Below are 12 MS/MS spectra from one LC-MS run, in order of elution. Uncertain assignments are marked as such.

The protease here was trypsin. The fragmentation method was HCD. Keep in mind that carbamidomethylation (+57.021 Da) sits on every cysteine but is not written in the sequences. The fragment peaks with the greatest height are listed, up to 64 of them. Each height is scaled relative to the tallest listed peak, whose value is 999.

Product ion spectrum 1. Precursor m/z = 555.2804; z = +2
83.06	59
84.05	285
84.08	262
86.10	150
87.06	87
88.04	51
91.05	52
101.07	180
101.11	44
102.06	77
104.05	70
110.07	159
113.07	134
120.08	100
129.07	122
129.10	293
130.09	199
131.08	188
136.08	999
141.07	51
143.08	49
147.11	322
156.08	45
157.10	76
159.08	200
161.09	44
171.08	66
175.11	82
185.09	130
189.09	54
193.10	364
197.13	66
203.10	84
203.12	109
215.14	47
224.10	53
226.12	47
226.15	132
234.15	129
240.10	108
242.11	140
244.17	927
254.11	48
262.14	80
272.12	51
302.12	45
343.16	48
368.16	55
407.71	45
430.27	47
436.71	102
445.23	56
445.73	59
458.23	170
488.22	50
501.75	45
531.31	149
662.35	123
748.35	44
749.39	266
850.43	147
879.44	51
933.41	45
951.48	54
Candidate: ASTTSMTSVPK
Assignment confidence: 0.99
Molecular formula: C45H80N12O18S
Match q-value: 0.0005
Neutral mass: 1108.546 Da
Assignments: 244.17 -> y2, 147.11 -> y1, 129.10 -> y1-H2O, 749.39 -> y7, 84.08 -> imm(K-NH3), 159.08 -> b2, 130.09 -> y1-NH3, 131.08 -> a2, 531.31 -> y5, 850.43 -> y8, 242.11 -> b3-H2O, 226.15 -> y2-H2O, 662.35 -> y6, 104.05 -> imm(M), 951.48 -> y9, 141.07 -> b2-H2O, 343.16 -> b4-H2O, 430.27 -> y4, 101.11 -> imm(K)

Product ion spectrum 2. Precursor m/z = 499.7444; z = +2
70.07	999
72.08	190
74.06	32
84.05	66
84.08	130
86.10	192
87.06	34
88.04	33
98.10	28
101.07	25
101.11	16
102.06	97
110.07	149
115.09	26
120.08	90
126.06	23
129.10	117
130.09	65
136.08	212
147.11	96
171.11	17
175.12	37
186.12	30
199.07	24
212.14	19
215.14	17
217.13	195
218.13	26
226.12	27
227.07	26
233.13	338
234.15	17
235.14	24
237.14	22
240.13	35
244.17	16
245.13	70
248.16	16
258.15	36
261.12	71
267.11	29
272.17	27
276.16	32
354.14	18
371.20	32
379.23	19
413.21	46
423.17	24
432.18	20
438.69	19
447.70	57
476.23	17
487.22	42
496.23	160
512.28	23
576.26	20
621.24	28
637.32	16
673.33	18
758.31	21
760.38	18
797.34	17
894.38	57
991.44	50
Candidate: EDELVHEK
Assignment confidence: 0.70
Neutral mass: 997.474 Da
Assignments: 86.10 -> imm(L/I), 72.08 -> imm(V), 110.07 -> imm(H), 84.08 -> imm(K-NH3), 129.10 -> y1-H2O, 102.06 -> a1, 147.11 -> y1, 84.05 -> imm(E-H2O), 130.09 -> y1-NH3, 413.21 -> y3, 258.15 -> y2-H2O, 88.04 -> imm(D), 276.16 -> y2, 227.07 -> b2-H2O, 512.28 -> y4, 101.11 -> imm(K)

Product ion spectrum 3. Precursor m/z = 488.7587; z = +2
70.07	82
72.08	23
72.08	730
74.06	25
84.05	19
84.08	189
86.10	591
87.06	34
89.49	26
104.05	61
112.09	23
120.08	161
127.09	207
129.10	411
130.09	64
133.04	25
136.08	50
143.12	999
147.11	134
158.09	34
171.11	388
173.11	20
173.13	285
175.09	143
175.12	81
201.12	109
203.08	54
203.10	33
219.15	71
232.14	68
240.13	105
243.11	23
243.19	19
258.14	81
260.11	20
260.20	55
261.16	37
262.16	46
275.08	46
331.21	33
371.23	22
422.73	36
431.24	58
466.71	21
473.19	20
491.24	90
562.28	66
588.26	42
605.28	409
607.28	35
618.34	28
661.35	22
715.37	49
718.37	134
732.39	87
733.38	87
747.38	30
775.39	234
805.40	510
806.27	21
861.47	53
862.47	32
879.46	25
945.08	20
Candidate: AVSINCVGR as its M+1 isotope
Assignment confidence: 0.99
Molecular formula: C39H70N14O13S
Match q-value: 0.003
Neutral mass: 975.503 Da (M+1 peak)
Assignments: 143.12 -> a2, 72.08 -> imm(V), 86.10 -> imm(L/I), 805.40 -> y7, 605.28 -> y5, 171.11 -> b2, 173.13 -> internal SI-CO, 718.37 -> y6, 201.12 -> internal SI, 240.13 -> b3-H2O, 491.24 -> y4, 175.12 -> y1, 258.14 -> b3, 232.14 -> y2, 275.08 -> internal NC, 588.26 -> y5-NH3, 158.09 -> y1-NH3, 87.06 -> imm(N), 331.21 -> y3, 133.04 -> imm(C(cam)), 112.09 -> imm(R-NH3), 371.23 -> b4, 260.11 -> internal CV

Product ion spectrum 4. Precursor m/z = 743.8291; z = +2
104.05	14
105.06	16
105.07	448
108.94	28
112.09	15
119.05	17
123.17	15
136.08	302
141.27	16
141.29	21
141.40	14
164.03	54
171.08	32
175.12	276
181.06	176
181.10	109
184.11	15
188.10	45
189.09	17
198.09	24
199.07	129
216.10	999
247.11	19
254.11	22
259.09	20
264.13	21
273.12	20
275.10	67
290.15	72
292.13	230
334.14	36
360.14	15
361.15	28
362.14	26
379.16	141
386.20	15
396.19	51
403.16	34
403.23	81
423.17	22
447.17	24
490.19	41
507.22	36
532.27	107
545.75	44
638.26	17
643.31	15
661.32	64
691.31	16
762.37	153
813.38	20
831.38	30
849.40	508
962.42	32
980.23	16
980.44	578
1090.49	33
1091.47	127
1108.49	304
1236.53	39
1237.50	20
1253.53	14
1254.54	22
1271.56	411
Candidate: SQYQMSTEEIDR
Assignment confidence: 0.99
Molecular formula: C60H95N17O25S
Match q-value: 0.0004
Neutral mass: 1485.644 Da
Termini: one end was not made by the enzyme
Assignments: 216.10 -> b2, 980.44 -> y8, 849.40 -> y7, 1271.56 -> y10, 1108.49 -> y9, 136.08 -> imm(Y), 175.12 -> y1, 292.13 -> internal QY, 762.37 -> y6, 379.16 -> b3, 199.07 -> b2-NH3, 1091.47 -> y9-NH3, 532.27 -> y4, 403.23 -> y3, 290.15 -> y2, 661.32 -> y5, 188.10 -> a2, 545.75 -> y9-H2O²⁺, 490.19 -> b4-NH3, 507.22 -> b4, 1090.49 -> y9-H2O, 962.42 -> y8-H2O, 171.08 -> internal ST-H2O, 831.38 -> y7-H2O, 361.15 -> b3-H2O, 362.14 -> b3-NH3, 198.09 -> b2-H2O, 447.17 -> internal STEE, 1254.54 -> y10-NH3, 423.17 -> internal YQM, 264.13 -> internal QY-CO, 273.12 -> y2-NH3, 259.09 -> internal EE, 189.09 -> internal ST, 638.26 -> b5, 691.31 -> y11-H2O²⁺, 112.09 -> imm(R-NH3), 386.20 -> y3-NH3, 360.14 -> internal TEE, 643.31 -> y5-H2O, 104.05 -> imm(M)

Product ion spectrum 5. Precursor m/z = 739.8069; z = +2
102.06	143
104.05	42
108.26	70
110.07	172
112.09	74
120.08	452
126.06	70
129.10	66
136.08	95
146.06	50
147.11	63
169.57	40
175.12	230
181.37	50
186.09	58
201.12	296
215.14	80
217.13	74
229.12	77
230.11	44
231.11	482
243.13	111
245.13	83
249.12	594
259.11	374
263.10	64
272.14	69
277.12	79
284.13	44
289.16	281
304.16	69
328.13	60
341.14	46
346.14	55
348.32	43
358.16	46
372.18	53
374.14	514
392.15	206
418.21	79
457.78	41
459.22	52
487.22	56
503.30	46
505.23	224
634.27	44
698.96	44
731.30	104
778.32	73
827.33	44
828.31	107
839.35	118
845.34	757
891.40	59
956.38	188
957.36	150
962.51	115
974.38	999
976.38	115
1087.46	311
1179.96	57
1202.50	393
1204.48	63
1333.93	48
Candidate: EFDLENN(-nh3)ESENR
Assignment confidence: 0.70
Neutral mass: 1477.599 Da
Assignments: 974.38 -> b8, 845.34 -> b7, 249.12 -> a2, 374.14 -> b3-H2O, 120.08 -> imm(F), 1202.50 -> y10, 259.11 -> b2-H2O, 1087.46 -> y9, 201.12 -> internal DL-CO, 289.16 -> y2, 175.12 -> y1, 505.23 -> b4, 392.15 -> b3, 957.36 -> b8-NH3, 102.06 -> a1, 243.13 -> internal LE, 828.31 -> b7-NH3, 731.30 -> y6, 215.14 -> internal LE-CO, 277.12 -> b2, 418.21 -> y3, 229.12 -> internal DL, 112.09 -> imm(R-NH3), 272.14 -> y2-NH3, 263.10 -> internal FD, 487.22 -> b4-H2O, 358.16 -> internal DLE, 827.33 -> b7-H2O, 634.27 -> b5

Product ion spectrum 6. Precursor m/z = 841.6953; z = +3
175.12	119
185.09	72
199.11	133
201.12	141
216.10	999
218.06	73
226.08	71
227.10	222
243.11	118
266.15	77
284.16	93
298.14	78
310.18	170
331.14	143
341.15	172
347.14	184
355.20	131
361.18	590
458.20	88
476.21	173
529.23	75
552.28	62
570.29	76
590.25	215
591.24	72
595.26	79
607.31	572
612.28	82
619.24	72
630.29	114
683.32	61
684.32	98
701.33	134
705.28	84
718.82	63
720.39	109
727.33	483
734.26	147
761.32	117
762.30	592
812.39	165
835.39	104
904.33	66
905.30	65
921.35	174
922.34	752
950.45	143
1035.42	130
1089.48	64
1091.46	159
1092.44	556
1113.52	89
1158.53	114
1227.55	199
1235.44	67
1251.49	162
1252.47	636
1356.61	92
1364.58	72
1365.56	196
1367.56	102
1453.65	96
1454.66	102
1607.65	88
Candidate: TNMPSVASQNQLCGLCGN(deam)NDGER
Assignment confidence: 0.60
Could also be: TNMPSVASQNQLCGLCGNN(deam)DGER, 0.40
Neutral mass: 2522.064 Da
Assignments for the first candidate: 216.10 -> b2, 922.34 -> y8, 1252.47 -> y11, 762.30 -> y7, 361.18 -> y3, 1092.44 -> y10, 590.25 -> y5, 1365.56 -> y12, 347.14 -> b3, 476.21 -> y4, 331.14 -> internal LCG, 701.33 -> b7, 355.20 -> internal PSVA, 1035.42 -> y9, 175.12 -> y1, 243.11 -> internal QN, 630.29 -> b6, 1158.53 -> b11, 284.16 -> internal PSV, 1607.65 -> y14, 458.20 -> y4-H2O, 705.28 -> y6, 612.28 -> b6-H2O, 266.15 -> internal PSV-H2O, 570.29 -> internal PSVASQ, 218.06 -> internal CG, 185.09 -> internal PS, 1235.44 -> y11-NH3, 904.33 -> y8-H2O, 905.30 -> y8-NH3, 683.32 -> b7-H2O

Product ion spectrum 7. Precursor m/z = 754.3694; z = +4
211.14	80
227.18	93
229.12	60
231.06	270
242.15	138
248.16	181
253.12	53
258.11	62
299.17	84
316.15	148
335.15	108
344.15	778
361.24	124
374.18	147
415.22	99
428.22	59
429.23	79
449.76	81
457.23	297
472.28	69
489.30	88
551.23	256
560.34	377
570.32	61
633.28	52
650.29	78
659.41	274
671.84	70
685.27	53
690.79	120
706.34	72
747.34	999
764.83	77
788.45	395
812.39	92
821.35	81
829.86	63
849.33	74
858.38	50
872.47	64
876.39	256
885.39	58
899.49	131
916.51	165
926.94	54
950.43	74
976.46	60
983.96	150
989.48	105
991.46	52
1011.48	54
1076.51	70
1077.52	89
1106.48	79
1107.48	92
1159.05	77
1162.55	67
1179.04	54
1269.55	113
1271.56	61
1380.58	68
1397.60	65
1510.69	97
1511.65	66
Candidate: DDLIIQYGNLHHGNFNDMQEVAQITK as its M+1 isotope
Assignment confidence: 0.80
Neutral mass: 3013.448 Da (M+1 peak)
Assignments: 344.15 -> b3, 788.45 -> y7, 560.34 -> y5, 457.23 -> b4, 659.41 -> y6, 231.06 -> b2, 248.16 -> y2, 916.51 -> y8, 983.96 -> b17²⁺, 316.15 -> a3, 242.15 -> internal IQ, 899.49 -> y8-NH3, 361.24 -> y3, 227.18 -> internal LI, 489.30 -> y4, 299.17 -> internal VAQ, 449.76 -> y8-H2O²⁺, 429.23 -> a4, 472.28 -> y4-NH3, 258.11 -> internal QE, 570.32 -> b5, 229.12 -> internal DL, 428.22 -> internal QEVA

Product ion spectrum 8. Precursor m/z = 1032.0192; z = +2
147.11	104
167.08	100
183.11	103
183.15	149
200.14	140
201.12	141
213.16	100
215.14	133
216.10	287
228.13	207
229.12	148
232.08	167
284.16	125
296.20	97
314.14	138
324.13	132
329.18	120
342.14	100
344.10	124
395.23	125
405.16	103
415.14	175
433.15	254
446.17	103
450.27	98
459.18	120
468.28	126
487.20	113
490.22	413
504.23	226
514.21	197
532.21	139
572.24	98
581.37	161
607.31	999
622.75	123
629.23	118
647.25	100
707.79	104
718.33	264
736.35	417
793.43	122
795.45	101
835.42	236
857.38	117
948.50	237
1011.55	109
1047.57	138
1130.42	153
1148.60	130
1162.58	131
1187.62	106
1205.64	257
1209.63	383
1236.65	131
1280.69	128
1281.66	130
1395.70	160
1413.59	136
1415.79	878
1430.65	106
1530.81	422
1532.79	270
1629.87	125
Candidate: GGSCAVDPLGTVLVEPDFTK as its M+1 isotope
Assignment confidence: 0.99
Molecular formula: C90H144N22O31S
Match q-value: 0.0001
Neutral mass: 2062.024 Da (M+1 peak)
Assignments: 607.31 -> y5, 1415.79 -> y13, 1530.81 -> y14, 736.35 -> y6, 718.33 -> y6-H2O, 1205.64 -> y11, 433.15 -> b5, 948.50 -> y8, 835.42 -> y7, 504.23 -> a6, 514.21 -> b6-H2O, 415.14 -> b5-H2O, 232.08 -> internal CA, 581.37 -> internal PLGTVL, 229.12 -> internal VE, 201.12 -> internal TV, 532.21 -> b6, 1047.57 -> y9, 468.28 -> internal PLGTV, 395.23 -> y3, 1629.87 -> y15, 344.10 -> b4-H2O, 629.23 -> b7-H2O, 857.38 -> b9, 1187.62 -> y11-H2O, 147.11 -> y1, 446.17 -> internal CAVD, 183.11 -> internal TV-H2O, 405.16 -> a5, 213.16 -> internal VL, 647.25 -> b7

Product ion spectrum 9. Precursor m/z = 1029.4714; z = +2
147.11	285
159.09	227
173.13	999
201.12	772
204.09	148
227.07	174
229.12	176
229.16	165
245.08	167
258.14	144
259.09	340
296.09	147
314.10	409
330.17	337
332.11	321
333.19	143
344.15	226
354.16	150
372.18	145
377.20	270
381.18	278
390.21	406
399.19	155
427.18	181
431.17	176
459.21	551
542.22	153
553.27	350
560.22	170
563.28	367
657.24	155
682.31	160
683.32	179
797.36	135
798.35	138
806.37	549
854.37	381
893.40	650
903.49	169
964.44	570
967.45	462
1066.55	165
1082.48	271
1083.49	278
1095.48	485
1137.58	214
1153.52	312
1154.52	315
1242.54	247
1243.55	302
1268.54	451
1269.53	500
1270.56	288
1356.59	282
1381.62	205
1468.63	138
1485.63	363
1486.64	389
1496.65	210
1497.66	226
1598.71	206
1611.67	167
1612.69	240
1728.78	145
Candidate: TVEEIENFMASGGEWTEK as its M+1 isotope
Assignment confidence: 0.99
Molecular formula: C89H133N21O33S
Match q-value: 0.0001
Neutral mass: 2056.928 Da (M+1 peak)
Assignments: 173.13 -> a2, 201.12 -> b2, 893.40 -> y8, 964.44 -> y9, 459.21 -> b4, 806.37 -> y7, 1095.48 -> y10, 1486.64 -> y13 13C, 563.28 -> y4, 1485.63 -> y13, 259.09 -> internal EE, 330.17 -> b3, 1243.55 -> y11 13C, 147.11 -> y1, 1356.59 -> y12, 377.20 -> y3, 1242.54 -> y11, 159.09 -> imm(W), 1598.71 -> y14, 683.32 -> b6-H2O, 229.12 -> internal VE, 354.16 -> internal EEI-H2O, 372.18 -> internal EEI, 258.14 -> y2-H2O, 798.35 -> b7-NH3

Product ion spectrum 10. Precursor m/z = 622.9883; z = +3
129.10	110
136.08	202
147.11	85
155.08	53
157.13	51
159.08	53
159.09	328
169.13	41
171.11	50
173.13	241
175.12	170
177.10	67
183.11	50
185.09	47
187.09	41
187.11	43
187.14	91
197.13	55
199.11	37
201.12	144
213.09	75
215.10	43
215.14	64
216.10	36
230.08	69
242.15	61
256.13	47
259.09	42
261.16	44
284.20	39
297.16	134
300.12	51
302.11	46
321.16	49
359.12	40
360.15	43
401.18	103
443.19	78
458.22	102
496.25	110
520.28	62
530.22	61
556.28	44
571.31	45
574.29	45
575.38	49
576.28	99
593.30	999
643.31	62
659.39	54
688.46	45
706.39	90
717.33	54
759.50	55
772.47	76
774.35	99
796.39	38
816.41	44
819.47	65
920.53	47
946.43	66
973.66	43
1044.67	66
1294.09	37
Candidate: VDWVSPDFTLIPGTYR as its M+1 isotope
Assignment confidence: 0.99
Molecular formula: C88H128N20O25
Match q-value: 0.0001
Neutral mass: 1865.943 Da (M+1 peak)
Assignments: 593.30 -> y5, 159.09 -> imm(W), 136.08 -> imm(Y), 175.12 -> y1, 297.16 -> y5²⁺, 496.25 -> y4, 401.18 -> b3, 576.28 -> y5-NH3, 187.14 -> internal TL-CO, 706.39 -> y6, 213.09 -> internal PD, 946.43 -> b8, 819.47 -> y7, 215.14 -> internal TL, 197.13 -> internal TL-H2O, 155.08 -> internal PG, 300.12 -> internal SPD, 321.16 -> y2-NH3, 185.09 -> internal SP, 920.53 -> y8, 256.13 -> internal PGT, 302.11 -> internal DW, 574.29 -> internal PDFTL, 215.10 -> b2, 360.15 -> internal PDF, 187.11 -> a2

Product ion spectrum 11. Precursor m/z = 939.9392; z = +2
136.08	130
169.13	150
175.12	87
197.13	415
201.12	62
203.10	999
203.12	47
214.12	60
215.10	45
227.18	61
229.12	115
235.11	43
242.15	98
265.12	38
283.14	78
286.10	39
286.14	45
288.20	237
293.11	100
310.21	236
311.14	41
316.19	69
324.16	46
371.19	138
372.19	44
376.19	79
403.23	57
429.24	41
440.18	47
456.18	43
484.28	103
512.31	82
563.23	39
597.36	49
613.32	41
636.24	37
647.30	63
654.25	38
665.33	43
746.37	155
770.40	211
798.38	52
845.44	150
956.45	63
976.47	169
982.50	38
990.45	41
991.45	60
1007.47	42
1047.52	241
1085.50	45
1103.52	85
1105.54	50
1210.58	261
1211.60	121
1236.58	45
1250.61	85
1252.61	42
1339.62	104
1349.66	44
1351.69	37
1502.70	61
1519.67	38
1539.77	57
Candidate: LDFYEYAMVVEDDLR as its M+1 isotope
Assignment confidence: 0.99
Molecular formula: C85H124N18O28S
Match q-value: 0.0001
Neutral mass: 1877.864 Da (M+1 peak)
Assignments: 1210.58 -> y10, 1047.52 -> y9, 288.20 -> y2, 976.47 -> y8, 746.37 -> y6, 845.44 -> y7, 136.08 -> imm(Y), 229.12 -> b2, 1339.62 -> y11, 175.12 -> y1, 376.19 -> b3, 647.30 -> y5, 201.12 -> a2, 1502.70 -> y12, 403.23 -> y3, 440.18 -> internal FYE, 456.18 -> internal YEY

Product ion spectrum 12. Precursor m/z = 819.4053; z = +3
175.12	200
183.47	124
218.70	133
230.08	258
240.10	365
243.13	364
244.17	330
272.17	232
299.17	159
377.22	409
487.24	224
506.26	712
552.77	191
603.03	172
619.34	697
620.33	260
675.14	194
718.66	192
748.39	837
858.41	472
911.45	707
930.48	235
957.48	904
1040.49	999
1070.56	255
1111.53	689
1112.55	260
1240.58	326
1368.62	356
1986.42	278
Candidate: IGM(ox)GQIEEVIEQAEYELETTR as its M+2 isotope
Assignment confidence: 0.90
Molecular formula: C104H168N26O40S
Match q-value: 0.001
Neutral mass: 2455.194 Da (M+2 peak)
Assignments: 1040.49 -> y8, 748.39 -> y6, 506.26 -> y4, 911.45 -> y7, 619.34 -> y5, 1111.53 -> y9, 377.22 -> y3, 243.13 -> internal IE, 1368.62 -> y11, 175.12 -> y1, 299.17 -> internal GQI